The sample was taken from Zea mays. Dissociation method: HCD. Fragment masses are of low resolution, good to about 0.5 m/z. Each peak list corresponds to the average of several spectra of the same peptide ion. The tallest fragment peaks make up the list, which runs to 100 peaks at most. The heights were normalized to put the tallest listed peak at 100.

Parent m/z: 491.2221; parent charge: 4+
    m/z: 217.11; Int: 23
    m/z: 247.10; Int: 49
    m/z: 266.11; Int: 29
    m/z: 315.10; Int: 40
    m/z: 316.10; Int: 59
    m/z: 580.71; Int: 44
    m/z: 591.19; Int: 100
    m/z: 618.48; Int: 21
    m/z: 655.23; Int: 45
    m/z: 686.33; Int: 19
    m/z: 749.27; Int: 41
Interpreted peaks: 591.19 y4; 749.27 y6 +GT; 315.10 b2 +WQ; 686.33 b11^2; 316.10 y2-17
First choice: WQYDHKPEEGTEEWK
Confidence: low
Other candidates: none